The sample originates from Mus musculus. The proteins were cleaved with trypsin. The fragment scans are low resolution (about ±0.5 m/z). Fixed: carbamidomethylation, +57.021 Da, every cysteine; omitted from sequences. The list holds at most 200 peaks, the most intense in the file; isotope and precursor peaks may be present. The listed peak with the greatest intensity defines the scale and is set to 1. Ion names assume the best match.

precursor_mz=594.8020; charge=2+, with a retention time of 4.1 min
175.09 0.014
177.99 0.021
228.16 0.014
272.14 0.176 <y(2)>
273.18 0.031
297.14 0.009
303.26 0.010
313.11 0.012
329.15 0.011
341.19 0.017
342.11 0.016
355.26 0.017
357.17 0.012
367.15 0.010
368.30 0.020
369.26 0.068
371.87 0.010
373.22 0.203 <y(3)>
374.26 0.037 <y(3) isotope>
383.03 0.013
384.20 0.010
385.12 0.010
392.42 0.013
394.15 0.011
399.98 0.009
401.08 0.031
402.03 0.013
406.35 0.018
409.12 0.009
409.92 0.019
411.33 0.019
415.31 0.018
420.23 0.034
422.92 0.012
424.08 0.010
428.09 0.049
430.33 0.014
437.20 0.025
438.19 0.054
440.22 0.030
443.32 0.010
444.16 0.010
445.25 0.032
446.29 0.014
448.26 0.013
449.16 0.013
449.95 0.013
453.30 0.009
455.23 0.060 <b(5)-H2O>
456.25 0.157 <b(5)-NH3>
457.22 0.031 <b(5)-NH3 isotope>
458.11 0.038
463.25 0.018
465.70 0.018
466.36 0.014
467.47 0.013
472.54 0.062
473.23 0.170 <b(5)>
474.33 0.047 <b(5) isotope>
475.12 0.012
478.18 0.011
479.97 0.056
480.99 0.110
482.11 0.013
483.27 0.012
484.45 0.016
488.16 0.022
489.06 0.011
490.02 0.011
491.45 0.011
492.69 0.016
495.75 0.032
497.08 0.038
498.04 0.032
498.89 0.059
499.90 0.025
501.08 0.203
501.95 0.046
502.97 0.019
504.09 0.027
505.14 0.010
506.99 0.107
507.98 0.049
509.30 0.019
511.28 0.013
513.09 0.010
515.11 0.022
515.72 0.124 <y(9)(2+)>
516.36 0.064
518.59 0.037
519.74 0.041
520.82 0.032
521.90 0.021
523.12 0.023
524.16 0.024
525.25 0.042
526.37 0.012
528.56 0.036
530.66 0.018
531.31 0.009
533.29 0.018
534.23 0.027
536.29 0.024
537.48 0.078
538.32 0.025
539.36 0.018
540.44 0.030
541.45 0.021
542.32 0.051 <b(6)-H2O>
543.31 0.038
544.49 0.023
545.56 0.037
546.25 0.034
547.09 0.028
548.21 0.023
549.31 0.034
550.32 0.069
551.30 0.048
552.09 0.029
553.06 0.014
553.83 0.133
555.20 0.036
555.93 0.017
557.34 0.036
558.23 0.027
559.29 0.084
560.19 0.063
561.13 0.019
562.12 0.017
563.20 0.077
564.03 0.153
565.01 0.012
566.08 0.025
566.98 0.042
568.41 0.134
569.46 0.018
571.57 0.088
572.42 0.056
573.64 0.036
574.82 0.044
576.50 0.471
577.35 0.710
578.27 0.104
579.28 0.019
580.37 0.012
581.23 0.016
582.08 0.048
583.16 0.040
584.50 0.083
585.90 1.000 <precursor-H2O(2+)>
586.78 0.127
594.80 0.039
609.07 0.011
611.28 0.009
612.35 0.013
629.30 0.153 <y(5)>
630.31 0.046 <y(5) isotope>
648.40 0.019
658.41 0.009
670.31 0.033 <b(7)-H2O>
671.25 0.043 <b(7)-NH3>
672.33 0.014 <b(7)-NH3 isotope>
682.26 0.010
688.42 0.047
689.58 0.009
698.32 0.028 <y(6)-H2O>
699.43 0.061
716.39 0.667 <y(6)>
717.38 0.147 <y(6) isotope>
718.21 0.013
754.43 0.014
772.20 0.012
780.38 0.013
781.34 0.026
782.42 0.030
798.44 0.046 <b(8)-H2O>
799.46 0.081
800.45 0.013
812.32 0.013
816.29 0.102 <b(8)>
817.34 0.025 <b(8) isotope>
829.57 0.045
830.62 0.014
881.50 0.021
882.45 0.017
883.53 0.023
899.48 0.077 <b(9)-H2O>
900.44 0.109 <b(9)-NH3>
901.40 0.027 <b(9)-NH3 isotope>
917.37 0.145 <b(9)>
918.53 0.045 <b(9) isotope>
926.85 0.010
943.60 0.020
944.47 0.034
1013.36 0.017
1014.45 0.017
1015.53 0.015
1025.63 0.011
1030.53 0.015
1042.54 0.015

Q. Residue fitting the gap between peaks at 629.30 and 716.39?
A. The gap equals 87.09 and corresponds to serine (S), which has a residue mass of 87.03.

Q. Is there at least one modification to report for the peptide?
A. Nope.

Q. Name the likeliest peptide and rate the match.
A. GTSNLSQQTPR
Certainty: 99%